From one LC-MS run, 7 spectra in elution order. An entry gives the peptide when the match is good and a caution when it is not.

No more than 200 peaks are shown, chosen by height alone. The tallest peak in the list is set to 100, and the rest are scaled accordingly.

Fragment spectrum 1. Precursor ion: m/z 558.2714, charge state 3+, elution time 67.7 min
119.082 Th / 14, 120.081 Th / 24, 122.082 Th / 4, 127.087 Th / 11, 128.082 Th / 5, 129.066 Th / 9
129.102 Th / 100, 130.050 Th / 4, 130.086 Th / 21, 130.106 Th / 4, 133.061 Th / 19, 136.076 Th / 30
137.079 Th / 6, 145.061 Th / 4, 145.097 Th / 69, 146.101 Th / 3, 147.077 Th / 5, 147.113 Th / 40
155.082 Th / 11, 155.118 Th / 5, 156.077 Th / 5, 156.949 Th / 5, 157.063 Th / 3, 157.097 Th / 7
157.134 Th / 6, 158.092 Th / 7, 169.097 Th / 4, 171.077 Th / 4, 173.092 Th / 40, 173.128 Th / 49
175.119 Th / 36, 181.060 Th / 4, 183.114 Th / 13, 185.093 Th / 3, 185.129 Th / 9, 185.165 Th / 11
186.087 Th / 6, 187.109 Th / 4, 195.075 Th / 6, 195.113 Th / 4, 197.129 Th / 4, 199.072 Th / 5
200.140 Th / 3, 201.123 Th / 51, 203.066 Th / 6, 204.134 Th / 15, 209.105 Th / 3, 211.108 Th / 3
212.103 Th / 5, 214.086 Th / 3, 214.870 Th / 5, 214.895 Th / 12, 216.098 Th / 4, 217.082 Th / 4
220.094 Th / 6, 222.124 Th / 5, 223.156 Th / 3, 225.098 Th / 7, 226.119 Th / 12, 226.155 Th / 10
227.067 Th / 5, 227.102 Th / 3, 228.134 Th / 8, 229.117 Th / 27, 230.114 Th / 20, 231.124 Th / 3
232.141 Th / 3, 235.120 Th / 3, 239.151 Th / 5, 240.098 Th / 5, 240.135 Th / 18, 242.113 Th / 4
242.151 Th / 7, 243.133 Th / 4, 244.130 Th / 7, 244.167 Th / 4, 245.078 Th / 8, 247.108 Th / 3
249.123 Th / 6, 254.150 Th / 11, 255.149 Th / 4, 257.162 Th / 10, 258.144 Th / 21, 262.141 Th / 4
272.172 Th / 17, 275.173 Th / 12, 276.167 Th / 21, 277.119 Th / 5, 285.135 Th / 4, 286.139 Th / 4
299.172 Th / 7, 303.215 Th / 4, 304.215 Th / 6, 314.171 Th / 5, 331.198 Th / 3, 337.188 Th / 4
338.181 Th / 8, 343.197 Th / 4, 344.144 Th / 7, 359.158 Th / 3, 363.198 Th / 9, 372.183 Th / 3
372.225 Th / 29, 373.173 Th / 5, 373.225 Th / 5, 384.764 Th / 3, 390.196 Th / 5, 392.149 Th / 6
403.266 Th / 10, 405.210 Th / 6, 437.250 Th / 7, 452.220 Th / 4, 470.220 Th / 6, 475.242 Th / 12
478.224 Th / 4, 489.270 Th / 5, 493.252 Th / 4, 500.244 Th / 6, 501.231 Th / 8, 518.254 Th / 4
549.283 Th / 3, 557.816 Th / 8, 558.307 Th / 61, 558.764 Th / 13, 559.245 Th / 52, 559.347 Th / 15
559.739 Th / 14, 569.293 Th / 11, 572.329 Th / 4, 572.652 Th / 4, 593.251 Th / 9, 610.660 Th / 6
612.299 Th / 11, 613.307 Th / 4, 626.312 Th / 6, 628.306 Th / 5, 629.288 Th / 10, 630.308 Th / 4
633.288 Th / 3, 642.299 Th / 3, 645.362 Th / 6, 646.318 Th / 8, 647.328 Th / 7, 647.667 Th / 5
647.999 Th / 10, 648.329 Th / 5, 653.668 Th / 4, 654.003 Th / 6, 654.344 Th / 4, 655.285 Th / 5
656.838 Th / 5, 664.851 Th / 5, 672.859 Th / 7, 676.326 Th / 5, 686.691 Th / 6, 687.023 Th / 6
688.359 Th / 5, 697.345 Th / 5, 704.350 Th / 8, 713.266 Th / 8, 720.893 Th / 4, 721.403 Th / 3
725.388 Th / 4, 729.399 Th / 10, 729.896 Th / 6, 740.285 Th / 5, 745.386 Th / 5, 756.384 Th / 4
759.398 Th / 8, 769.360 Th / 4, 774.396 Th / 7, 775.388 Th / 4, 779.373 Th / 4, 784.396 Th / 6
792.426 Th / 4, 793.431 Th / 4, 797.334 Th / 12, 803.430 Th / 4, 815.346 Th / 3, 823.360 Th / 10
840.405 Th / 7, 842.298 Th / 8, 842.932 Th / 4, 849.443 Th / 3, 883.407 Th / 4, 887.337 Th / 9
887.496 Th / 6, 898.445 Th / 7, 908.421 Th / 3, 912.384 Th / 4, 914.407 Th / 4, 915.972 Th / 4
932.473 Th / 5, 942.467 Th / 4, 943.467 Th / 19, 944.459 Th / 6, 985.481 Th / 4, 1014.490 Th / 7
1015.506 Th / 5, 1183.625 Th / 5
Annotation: 129.102 y1-H2O, 147.113 y1, 130.086 y1-NH3, 797.334 b7-H2O, 629.288 y5-NH3, 501.231 y4-NH3, 646.318 y5, 759.398 y6, 244.130 y2-H2O, 500.244 y4-H2O, 628.306 y5-H2O, 199.072 b2-H2O, 373.173 y3-NH3, 697.345 b12-H2O++, 390.196 y3, 130.106 y1-H2O isotope, 286.139 b5++, 262.141 y2, 217.082 b2, 914.407 b8, 518.254 y4, 815.346 b7, 372.183 y3-H2O, 642.299 b11++
First choice: ESEPKDEVLQQQDK (weak, 60%) or other (weak, 40%)

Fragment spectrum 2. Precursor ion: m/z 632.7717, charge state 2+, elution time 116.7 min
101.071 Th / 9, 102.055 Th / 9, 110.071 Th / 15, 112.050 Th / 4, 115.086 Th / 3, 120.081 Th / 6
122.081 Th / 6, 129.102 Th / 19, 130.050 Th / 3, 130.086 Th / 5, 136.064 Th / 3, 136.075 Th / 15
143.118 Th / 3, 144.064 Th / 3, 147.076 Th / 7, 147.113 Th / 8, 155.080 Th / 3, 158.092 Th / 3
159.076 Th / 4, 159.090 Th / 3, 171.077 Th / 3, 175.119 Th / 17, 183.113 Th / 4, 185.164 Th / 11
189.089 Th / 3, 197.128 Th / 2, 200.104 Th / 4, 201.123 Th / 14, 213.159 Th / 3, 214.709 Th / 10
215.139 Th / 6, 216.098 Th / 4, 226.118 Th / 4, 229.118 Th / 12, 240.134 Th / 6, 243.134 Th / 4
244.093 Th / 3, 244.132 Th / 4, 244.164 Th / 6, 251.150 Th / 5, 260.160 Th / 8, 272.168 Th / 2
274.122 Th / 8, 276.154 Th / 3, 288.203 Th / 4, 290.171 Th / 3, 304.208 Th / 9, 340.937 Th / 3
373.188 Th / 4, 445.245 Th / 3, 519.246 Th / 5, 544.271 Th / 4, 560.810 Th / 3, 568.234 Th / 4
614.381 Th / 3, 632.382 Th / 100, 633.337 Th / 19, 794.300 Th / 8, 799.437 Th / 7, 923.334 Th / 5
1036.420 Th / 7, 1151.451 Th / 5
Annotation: 129.102 y1-H2O, 201.123 a2, 229.118 b2, 101.071 imm. Q, 102.055 imm. E, 794.300 y6, 147.113 y1, 1036.420 y8, 923.334 y7, 519.246 y4, 1151.451 y9, 130.086 y1-NH3, 276.154 y2
First choice: IDLENC[Carboxymethyl]QDEK (very strong, 99%)

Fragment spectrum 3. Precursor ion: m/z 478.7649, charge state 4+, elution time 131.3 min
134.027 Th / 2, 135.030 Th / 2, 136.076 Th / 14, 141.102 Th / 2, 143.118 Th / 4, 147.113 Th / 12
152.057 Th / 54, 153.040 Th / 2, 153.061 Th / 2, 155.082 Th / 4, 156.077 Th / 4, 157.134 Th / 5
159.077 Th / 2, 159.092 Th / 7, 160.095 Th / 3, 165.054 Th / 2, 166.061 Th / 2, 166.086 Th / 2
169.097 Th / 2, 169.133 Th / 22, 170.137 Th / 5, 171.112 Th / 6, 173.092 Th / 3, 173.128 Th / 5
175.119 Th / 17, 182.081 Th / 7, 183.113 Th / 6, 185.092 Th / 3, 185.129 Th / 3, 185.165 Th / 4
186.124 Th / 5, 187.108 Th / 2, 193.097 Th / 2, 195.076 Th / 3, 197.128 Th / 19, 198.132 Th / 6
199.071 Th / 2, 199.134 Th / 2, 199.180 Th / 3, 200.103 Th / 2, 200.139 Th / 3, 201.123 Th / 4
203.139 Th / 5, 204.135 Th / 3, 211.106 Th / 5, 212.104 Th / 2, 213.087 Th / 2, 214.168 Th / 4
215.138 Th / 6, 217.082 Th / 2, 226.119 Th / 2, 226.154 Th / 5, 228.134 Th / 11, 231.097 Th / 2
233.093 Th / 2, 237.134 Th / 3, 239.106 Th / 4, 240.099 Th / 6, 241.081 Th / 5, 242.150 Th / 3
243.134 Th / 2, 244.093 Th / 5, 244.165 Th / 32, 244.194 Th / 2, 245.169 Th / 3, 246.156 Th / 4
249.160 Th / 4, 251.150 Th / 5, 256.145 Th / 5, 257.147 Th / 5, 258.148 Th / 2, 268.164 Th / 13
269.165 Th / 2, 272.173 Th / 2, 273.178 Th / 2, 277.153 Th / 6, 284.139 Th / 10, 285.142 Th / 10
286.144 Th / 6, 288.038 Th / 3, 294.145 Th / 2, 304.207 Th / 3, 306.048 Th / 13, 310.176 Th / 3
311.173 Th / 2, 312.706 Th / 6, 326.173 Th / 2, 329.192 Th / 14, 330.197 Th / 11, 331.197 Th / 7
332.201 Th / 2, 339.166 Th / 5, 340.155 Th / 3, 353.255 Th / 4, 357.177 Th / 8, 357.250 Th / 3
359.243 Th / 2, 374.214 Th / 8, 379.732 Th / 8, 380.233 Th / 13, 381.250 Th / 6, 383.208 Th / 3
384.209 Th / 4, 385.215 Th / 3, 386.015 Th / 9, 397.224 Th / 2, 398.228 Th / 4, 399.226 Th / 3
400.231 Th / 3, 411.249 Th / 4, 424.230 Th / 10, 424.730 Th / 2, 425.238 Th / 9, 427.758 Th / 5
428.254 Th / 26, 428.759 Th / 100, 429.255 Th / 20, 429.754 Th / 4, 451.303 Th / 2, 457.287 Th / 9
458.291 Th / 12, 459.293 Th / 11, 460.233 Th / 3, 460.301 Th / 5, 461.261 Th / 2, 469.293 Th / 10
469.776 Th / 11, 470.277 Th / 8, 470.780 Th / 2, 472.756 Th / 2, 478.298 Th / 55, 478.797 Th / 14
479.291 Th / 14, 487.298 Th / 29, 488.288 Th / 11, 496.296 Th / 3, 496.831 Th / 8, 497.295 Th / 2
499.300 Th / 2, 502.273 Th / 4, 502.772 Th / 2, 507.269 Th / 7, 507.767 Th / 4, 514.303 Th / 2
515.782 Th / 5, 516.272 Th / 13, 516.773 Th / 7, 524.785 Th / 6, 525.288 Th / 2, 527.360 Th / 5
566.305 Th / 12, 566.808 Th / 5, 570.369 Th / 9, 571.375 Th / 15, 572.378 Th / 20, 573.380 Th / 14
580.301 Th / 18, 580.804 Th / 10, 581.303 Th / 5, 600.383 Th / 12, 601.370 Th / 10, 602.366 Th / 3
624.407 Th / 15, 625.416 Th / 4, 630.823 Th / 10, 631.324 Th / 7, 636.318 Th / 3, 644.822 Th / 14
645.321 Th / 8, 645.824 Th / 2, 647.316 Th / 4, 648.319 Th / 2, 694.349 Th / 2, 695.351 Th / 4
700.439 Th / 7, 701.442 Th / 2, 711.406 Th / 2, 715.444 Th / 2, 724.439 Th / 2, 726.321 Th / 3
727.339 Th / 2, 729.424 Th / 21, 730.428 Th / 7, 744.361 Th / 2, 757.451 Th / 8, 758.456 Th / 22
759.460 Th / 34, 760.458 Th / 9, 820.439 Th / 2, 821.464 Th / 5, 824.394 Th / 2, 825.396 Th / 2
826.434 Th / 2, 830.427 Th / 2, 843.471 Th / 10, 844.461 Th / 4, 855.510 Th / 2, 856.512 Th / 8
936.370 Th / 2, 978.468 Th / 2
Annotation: 244.165 y2, 580.301 b11++, 624.407 y6, 644.822 b12++, 516.272 b10++, 147.113 y1, 424.230 b8++, 580.804 b11++ isotope, 645.321 b12++ isotope, 507.269 b10-H2O++, 516.773 b10++ isotope, 524.785 y10-NH3++, 312.706 y6++, 226.154 y2-H2O, 581.303 b11++ 2nd isotope, 625.416 y6 isotope, 507.767 b10-H2O++ isotope, 245.169 y2 isotope, 357.250 y3, 645.824 b12++ 2nd isotope, 424.730 b8++ isotope, 525.288 y10-NH3++ isotope, 472.756 b9++, 830.427 b8-NH3, 826.434 b16-NH3++, 212.104 b3
First choice: GGPRPRPEPSQEPVALPK (strong, 90%)

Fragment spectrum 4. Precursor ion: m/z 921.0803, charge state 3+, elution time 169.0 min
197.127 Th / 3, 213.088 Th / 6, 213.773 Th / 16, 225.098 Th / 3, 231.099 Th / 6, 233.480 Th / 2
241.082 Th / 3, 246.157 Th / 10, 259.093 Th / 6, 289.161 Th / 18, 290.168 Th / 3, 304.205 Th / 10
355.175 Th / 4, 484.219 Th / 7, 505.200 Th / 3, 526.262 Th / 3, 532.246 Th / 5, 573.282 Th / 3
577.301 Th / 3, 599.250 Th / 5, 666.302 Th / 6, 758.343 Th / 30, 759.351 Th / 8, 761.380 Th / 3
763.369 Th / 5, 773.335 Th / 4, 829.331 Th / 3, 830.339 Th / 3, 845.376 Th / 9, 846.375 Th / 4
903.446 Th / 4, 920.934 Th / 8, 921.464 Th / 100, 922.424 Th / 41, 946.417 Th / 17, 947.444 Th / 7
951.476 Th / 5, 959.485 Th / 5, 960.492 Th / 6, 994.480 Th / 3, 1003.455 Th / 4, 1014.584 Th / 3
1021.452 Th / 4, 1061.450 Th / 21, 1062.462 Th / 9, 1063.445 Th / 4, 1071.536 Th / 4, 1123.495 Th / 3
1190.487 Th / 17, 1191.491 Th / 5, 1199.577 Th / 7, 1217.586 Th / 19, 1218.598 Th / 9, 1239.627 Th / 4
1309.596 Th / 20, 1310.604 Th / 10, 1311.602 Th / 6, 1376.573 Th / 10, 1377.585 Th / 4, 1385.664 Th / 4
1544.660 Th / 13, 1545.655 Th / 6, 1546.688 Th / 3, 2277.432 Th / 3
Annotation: 758.343 y6, 1061.450 y9, 1217.586 b11, 289.161 y2, 946.417 y8, 1190.487 y10, 1544.660 y13, 1376.573 y11, 1218.598 b11 isotope, 1062.462 y9 isotope, 845.376 y7, 759.351 y6 isotope, 484.219 int. PAWE, 1199.577 b11-H2O, 231.099 a2, 1545.655 y13 isotope, 259.093 b2, 213.088 int. DP, 599.250 int. PAWED, 1191.491 y10 isotope, 532.246 y4, 355.175 int. PAW, 1385.664 b13, 1021.452 b9, 846.375 y7 isotope, 1003.455 b9-H2O, 1377.585 y11 isotope, 241.082 b2-H2O, 290.168 y2 isotope, 197.127 int. PV
First choice: EEPVGEHKDPVPAWEDTSPEQDNR (strong, 90%)

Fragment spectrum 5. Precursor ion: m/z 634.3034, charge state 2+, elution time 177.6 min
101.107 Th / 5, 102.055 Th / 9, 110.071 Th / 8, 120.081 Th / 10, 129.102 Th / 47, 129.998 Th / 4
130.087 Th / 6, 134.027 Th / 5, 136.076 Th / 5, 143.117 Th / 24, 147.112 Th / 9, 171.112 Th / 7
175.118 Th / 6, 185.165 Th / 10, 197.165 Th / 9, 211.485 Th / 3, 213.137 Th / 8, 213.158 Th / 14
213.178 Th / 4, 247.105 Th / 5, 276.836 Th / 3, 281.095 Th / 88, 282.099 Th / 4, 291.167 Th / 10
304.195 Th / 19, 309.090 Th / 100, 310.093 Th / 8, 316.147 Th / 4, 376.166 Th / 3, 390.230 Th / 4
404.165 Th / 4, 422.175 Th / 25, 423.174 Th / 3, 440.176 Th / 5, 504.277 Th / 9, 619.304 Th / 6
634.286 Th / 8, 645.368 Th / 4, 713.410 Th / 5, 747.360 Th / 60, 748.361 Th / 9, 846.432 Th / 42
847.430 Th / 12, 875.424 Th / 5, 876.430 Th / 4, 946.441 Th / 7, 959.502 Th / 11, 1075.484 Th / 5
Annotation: 309.090 b2, 281.095 a2, 747.360 y8, 129.102 y1-H2O, 846.432 y9, 422.175 b3, 213.158 int. IV, 847.430 y9 isotope, 959.502 y10, 185.165 int. IV-CO, 291.167 y3, 120.081 imm. F, 147.112 y1, 504.277 y5, 748.361 y8 isotope, 310.093 b2 isotope, 619.304 y6, 130.087 y1-NH3, 134.027 a1, 101.107 imm. K, 404.165 b3-H2O, 282.099 a2 isotope, 390.230 y4, 423.174 b3 isotope
First choice: C[Carboxymethyl]FIVGADNVGSK (very strong, 99%)

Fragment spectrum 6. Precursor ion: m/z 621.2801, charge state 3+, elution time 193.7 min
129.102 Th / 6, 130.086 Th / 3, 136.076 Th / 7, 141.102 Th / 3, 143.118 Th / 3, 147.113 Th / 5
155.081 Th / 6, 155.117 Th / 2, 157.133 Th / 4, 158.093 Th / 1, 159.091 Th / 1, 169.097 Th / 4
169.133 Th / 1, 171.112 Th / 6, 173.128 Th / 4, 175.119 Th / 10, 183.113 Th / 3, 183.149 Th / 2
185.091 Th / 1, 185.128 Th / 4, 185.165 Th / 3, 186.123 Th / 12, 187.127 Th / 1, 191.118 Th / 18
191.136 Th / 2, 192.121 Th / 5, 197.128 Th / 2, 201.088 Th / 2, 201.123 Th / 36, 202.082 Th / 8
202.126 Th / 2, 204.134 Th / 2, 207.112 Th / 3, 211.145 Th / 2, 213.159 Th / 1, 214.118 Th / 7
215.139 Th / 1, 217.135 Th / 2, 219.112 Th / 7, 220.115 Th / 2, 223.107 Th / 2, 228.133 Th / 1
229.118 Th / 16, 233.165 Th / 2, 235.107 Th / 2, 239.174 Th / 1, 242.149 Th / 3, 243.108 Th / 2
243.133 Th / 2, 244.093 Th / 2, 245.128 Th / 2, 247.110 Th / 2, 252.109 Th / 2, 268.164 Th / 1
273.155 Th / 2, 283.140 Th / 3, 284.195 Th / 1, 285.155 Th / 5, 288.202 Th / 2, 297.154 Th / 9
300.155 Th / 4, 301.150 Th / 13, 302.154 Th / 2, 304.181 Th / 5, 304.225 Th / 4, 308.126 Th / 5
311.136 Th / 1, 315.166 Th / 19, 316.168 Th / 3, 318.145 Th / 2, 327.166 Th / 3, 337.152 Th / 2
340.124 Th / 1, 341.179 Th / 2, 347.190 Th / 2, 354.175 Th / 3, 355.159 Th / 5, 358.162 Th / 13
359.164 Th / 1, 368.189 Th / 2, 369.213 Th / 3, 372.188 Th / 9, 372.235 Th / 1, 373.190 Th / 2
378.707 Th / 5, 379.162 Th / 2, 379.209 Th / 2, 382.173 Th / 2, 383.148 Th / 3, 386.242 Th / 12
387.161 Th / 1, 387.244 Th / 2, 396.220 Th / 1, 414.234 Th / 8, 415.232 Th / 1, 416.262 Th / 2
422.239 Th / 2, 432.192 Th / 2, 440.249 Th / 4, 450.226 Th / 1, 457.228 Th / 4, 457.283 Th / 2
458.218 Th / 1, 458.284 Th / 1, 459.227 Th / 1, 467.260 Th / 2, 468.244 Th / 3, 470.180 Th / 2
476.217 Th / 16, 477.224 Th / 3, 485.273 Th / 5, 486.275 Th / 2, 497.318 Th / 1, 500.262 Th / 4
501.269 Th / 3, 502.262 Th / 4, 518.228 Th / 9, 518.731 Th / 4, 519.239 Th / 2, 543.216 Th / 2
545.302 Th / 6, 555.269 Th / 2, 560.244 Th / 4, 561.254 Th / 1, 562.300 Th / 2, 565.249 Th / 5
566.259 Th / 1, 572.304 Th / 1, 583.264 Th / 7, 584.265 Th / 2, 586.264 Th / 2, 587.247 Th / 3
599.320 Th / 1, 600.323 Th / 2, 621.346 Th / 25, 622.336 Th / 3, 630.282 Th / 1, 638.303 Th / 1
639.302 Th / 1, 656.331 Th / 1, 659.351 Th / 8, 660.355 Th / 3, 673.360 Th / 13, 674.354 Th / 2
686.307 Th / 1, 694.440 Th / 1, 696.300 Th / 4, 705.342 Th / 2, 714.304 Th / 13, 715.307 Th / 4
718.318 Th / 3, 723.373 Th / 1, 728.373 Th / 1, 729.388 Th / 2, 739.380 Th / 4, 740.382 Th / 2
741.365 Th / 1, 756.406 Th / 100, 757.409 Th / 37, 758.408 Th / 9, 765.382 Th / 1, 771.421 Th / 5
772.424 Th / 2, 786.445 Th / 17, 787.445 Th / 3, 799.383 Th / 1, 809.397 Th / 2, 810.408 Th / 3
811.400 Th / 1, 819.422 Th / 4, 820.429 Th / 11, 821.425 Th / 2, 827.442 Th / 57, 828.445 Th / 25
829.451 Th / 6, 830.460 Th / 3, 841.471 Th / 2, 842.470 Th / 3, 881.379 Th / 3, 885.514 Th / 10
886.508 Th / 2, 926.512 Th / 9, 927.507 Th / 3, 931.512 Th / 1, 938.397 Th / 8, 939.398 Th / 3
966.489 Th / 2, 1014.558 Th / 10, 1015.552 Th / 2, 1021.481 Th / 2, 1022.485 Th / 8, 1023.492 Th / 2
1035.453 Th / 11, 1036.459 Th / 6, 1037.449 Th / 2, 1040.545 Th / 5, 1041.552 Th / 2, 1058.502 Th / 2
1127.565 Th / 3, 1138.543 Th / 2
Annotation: 476.217 y4, 714.304 b7, 1035.453 y9, 518.228 y9++, 938.397 y8, 136.076 imm. Y, 583.264 b6, 129.102 y1-H2O, 1036.459 y9 isotope, 147.113 y1, 308.126 y2, 565.249 b6-H2O, 696.300 b7-H2O, 518.731 y9++ isotope, 715.307 b7 isotope, 718.318 y6, 130.086 y1-NH3, 939.398 y8 isotope, 477.224 y4 isotope, 881.379 y7, 587.247 y5-NH3, 383.148 b4, 252.109 b3, 470.180 b5, 584.265 b6 isotope, 555.269 a6, 379.162 y3, 686.307 a7
First choice: GGHMSLMLPGYNQPAC[Carboxymethyl]K (strong, 90%)
Probably co-isolated: LSNVAPPC[Carboxymethyl]ILR (2+), giving 175.119 y1, 201.123 b2, 288.202 y2, 315.166 b3, 414.234 b4, 485.273 b5, 562.300 y4, 659.351 y5, 756.406 y6, 827.442 y7, 926.512 y8

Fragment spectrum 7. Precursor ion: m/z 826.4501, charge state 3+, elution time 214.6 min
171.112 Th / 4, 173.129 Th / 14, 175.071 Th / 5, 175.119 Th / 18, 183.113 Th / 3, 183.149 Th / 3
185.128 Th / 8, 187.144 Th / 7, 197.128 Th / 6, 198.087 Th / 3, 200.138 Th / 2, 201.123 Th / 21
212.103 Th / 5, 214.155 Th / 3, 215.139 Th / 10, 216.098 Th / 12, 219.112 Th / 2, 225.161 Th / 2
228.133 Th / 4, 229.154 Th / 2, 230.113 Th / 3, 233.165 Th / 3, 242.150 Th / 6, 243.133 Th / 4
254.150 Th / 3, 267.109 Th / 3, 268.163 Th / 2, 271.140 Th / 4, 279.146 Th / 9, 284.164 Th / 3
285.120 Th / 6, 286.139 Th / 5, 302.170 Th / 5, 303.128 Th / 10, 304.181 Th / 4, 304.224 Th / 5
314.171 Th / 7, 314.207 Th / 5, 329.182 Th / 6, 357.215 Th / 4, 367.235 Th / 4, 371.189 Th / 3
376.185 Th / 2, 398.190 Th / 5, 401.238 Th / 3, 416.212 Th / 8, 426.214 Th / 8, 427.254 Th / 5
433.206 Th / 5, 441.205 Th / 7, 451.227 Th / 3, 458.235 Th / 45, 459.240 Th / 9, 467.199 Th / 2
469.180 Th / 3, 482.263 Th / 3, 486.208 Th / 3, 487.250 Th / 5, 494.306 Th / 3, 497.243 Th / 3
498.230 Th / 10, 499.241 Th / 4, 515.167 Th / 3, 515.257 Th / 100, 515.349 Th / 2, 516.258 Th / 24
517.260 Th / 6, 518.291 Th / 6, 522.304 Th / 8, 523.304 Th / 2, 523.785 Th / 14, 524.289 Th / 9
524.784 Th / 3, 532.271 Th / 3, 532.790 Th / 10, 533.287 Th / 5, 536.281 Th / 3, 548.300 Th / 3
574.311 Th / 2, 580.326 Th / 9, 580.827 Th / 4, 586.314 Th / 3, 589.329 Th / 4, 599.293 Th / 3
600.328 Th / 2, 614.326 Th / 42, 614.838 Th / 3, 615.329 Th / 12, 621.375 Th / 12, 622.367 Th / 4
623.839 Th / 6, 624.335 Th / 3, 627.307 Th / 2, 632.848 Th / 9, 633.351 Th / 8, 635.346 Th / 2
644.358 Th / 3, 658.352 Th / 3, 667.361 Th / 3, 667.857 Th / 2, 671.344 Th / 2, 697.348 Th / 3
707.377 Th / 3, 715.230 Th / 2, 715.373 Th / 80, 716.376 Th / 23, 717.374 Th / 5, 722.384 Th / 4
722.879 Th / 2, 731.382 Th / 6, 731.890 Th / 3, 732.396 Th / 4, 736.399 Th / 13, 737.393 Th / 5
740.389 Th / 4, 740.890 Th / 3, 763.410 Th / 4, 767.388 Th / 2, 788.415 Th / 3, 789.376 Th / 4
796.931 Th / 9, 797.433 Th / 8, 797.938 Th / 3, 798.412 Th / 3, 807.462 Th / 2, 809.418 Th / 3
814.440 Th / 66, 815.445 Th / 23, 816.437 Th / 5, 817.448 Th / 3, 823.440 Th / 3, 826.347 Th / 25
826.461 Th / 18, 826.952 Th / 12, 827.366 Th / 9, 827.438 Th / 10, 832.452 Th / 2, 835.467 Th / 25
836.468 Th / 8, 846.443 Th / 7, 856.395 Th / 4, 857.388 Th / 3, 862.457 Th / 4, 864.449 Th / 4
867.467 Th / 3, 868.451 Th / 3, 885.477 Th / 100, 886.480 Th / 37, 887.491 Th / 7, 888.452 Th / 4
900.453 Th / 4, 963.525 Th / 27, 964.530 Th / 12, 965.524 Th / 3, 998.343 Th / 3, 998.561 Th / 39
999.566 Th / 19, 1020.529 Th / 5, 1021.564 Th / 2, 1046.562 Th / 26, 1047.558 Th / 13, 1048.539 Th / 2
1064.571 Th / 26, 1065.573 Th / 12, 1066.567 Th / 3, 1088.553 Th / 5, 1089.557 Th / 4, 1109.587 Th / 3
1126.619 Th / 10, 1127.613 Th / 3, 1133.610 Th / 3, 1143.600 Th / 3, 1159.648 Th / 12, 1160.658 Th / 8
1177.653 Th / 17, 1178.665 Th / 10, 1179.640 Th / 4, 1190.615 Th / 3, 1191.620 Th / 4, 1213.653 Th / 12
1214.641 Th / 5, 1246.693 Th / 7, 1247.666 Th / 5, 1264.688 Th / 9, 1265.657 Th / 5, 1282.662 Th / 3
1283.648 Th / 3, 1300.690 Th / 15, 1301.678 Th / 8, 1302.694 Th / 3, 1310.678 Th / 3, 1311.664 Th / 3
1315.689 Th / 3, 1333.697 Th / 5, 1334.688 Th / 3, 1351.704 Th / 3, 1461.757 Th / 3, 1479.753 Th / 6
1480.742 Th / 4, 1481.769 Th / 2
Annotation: 885.477 y9, 515.257 y5, 715.373 y7, 814.440 y8, 458.235 y4, 614.326 y6, 998.561 y10, 886.480 y9 isotope, 963.525 b9, 1046.562 b10-H2O, 1064.571 b10, 835.467 b8, 516.258 y5 isotope, 716.376 y7 isotope, 815.445 y8 isotope, 201.123 b2, 999.566 y10 isotope, 175.119 y1, 1177.653 b11, 1300.690 y13, 173.129 a2, 523.785 b10-H2O++, 1047.558 b10-H2O isotope, 736.399 b7, 216.098 int. SQ, 964.530 b9 isotope, 1159.648 b11-H2O, 1213.653 y12, 615.329 y6 isotope, 621.375 b6, 1065.573 b10 isotope, 498.230 y5-NH3, 1126.619 y11, 1178.665 b11 isotope, 215.139 int. TL, 303.128 int. SSQ, 532.790 b10++, 796.931 b15++, 580.326 b11-H2O++, 632.848 b12++, 524.289 b10-H2O++ isotope, 1264.688 b12, 459.240 y4 isotope, 416.212 int. LSSQ, 185.128 int. LA, 797.433 b15++ isotope, 522.304 b5, 633.351 b12++ isotope, 1160.658 b11-H2O isotope, 836.468 b8 isotope, 314.171 int. VDV, 187.144 int. TL-CO, 887.491 y9 2nd isotope, 441.205 y4-NH3, 623.839 b12-H2O++, 517.260 y5 2nd isotope, 329.182 int. VQT, 731.382 b14-H2O++, 285.120 int. SSQ-H2O, 197.128 int. TL-H2O, 242.150 int. QL, 1247.666 b12-NH3, 533.287 b10++ isotope, 717.374 y7 2nd isotope, 175.071 int. SS, 314.207 b3, 302.170 int. TLS, 212.103 int. GPG, 589.329 b11++, 580.827 b11-H2O++ isotope, 171.112 int. AV, 367.235 b4-H2O, 740.389 b14++, 357.215 int. VTVG, 732.396 b14-H2O++ 2nd isotope, 1179.640 y23-H2O++, 228.133 int. VQ, 254.150 int. VGP, 1127.613 y11 isotope, 497.243 y5-H2O, 731.890 b14-H2O++ isotope, 1283.648 y13-NH3, 867.467 y9-H2O, 183.113 b2-H2O, 198.087 int. SQ-H2O, 740.890 b14++ isotope, 1109.587 y11-NH3, 823.440 b16-H2O++, 1461.757 b14-H2O, 624.335 b12-H2O++ isotope, 788.415 b15-NH3++, 1282.662 y13-H2O, 230.113 int. QT, 797.938 b15++ 2nd isotope, 451.227 int. HVDV, 868.451 y9-NH3, 667.361 b13-H2O++, 1066.567 b10 2nd isotope, 482.263 b9++, 214.155 int. QL-CO, 494.306 a5, 1143.600 b23-NH3++, 832.452 b16++, 200.138 int. VQ-CO, 523.304 b5 isotope, 667.857 b13-H2O++ isotope
First choice: TVLAHVDVQTLSSQLAVTVGPGER (very strong, 99%)

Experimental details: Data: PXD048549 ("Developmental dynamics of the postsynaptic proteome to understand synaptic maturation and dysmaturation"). Species in the dataset: Callithrix jacchus and Mus musculus. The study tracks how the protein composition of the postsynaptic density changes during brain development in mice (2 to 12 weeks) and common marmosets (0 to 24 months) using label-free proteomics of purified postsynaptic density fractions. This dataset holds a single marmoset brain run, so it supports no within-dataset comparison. Recorded for this sample: health: normal; time: adult; extract: postsynaptic density fraction. Enzymatic digestion was performed using trypsin. Instrument used: Q Exactive HF-X. Fragmentation used: HCD.